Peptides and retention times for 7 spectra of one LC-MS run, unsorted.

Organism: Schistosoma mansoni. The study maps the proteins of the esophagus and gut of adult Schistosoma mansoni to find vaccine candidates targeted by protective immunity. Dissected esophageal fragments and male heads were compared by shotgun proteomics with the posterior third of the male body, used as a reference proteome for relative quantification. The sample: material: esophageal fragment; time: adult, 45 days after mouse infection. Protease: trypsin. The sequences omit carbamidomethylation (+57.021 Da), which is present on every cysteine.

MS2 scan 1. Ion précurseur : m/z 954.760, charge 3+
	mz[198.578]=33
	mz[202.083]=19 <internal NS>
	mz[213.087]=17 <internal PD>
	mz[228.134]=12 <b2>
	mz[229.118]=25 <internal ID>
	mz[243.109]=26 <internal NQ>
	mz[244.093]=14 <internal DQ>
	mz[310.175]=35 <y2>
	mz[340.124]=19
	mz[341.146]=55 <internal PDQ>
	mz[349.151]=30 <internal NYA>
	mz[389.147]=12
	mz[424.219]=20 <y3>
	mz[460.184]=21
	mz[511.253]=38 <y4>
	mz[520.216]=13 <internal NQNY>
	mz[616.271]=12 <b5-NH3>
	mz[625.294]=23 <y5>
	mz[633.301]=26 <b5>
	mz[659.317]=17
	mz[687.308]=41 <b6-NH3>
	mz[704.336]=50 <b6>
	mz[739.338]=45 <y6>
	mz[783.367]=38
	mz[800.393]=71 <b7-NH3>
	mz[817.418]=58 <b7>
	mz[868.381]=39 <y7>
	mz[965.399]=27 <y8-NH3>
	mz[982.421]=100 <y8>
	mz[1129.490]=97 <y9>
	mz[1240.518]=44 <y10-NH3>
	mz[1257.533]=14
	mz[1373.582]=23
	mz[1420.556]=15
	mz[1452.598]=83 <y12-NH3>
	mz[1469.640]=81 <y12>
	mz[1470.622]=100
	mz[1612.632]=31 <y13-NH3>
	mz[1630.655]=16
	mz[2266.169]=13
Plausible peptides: {"LNQNYAIIDSTCPDQFNENNSNYK": "99%"}
Retention time: 52.5 min

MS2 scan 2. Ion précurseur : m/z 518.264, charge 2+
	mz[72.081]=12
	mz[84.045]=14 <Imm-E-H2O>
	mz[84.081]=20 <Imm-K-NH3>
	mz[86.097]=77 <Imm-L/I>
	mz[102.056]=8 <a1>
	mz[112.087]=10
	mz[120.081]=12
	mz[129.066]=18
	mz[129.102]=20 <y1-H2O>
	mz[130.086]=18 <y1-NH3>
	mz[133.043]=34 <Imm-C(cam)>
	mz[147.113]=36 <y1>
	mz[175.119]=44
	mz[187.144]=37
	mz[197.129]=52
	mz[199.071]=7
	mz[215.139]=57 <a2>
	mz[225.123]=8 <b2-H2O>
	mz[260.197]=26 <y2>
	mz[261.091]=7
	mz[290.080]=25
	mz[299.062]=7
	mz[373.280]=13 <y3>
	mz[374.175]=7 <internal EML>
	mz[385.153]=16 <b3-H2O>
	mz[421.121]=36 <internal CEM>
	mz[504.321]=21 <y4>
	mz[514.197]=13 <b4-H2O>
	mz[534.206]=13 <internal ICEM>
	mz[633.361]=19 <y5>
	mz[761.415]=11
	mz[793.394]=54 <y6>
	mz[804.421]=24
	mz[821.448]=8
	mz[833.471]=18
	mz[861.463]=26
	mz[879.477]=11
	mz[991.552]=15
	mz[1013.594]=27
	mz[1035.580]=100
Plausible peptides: {"EICEMLLK": "99%"}
Retention time: 47.6 min

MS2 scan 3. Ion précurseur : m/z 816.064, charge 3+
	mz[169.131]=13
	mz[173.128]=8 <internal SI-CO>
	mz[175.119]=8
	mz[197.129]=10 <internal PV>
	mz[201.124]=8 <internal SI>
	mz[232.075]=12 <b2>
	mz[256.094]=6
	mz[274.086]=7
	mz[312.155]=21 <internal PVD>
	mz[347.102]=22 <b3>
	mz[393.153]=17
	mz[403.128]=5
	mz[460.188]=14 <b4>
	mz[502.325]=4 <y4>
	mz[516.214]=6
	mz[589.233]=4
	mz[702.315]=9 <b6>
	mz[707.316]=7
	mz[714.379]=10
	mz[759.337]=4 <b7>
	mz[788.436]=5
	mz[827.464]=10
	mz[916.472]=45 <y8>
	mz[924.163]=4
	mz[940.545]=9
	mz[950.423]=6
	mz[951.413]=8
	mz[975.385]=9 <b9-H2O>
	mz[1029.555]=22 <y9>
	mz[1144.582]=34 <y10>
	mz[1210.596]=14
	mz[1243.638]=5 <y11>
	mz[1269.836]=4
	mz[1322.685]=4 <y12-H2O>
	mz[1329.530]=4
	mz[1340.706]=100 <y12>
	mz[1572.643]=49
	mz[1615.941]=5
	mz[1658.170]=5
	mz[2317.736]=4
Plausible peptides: {"ACDILEGM[Oxidation]SIPVDLGNNEELIK": "99%"}
Retention time: 66.3 min

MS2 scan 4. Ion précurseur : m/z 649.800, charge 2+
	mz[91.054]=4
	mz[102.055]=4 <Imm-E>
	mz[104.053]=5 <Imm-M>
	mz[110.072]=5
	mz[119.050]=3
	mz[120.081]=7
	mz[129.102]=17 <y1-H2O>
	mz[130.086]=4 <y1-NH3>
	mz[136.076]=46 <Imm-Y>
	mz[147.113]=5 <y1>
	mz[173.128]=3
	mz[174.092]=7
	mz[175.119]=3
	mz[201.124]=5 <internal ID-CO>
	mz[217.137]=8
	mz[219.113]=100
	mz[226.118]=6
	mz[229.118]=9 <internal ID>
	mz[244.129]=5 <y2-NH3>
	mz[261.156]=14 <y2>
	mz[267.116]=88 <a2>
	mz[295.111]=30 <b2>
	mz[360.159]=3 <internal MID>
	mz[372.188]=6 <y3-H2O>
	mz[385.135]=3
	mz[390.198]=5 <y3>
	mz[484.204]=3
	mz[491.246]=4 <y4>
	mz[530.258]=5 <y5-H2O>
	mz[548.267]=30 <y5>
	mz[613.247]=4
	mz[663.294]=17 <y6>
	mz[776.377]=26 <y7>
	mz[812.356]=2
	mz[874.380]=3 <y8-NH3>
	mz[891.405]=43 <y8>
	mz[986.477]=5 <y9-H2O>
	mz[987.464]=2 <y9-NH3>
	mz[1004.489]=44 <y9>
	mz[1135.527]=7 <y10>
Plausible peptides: {"YMIDLDGTENK": "99%"}
Retention time: 46.6 min

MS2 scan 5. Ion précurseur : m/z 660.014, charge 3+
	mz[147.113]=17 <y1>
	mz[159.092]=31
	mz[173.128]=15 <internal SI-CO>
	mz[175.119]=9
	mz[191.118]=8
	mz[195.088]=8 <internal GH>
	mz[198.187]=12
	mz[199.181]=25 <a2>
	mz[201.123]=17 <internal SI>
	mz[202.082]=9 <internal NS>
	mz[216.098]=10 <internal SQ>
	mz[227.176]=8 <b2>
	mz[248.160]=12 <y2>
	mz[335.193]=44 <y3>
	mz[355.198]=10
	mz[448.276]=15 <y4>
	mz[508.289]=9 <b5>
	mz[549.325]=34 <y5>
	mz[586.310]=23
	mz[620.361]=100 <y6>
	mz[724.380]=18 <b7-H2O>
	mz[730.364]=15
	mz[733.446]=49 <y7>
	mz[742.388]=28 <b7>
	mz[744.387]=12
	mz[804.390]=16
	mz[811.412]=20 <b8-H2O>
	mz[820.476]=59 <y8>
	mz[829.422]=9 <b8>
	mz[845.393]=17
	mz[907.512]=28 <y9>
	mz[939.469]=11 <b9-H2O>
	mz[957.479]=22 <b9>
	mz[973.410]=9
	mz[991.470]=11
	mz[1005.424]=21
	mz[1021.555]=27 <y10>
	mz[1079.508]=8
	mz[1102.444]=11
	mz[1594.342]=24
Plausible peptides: {"LLGHSSFSQNSSIATISTK": "99%"}
Looks chimeric with: GAWCDGSPQWR/2 at m/z 660.28, with y1 = 175.119; y4 = 586.310; y6 = 730.364; y7 = 845.393; y8 = 1005.424
Retention time: 43.4 min

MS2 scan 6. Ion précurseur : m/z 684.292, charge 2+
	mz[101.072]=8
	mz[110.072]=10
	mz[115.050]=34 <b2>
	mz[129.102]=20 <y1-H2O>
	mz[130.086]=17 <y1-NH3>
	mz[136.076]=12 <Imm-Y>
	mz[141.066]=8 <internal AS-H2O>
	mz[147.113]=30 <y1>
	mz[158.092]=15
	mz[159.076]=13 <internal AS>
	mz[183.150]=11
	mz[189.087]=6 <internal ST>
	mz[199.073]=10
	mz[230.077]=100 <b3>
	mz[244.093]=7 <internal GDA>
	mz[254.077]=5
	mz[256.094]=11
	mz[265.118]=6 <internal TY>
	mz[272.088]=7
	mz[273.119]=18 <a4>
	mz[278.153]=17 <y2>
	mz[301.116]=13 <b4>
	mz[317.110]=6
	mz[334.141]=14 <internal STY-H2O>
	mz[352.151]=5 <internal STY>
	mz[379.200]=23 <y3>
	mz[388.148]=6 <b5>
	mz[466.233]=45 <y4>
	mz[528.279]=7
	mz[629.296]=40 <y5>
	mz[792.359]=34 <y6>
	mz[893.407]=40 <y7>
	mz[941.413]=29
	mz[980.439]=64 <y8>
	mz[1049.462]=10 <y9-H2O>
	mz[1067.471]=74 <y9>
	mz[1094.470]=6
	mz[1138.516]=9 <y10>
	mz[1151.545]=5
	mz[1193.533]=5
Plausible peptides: {"GGDASSTYYSTMK": "99%"}
Retention time: 31.1 min

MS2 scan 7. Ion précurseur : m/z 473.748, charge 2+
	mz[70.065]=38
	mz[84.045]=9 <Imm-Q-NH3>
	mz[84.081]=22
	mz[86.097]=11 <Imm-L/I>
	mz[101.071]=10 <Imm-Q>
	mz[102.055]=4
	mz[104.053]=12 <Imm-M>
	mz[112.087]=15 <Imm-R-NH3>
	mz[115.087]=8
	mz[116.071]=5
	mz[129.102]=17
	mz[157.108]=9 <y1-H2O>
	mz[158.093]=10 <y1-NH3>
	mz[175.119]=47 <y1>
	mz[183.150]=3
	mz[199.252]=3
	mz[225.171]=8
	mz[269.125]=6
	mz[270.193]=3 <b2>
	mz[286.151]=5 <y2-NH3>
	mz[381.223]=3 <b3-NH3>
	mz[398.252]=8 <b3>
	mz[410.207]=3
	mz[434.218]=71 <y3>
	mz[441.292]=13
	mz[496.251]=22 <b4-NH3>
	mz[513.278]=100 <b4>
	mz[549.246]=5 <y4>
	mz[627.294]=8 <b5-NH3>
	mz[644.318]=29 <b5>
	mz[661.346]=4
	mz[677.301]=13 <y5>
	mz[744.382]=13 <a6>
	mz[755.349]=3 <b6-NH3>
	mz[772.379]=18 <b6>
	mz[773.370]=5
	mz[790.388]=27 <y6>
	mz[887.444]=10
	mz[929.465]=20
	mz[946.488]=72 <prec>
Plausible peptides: {"RLQDMQR": "99%"}
Retention time: 18.7 min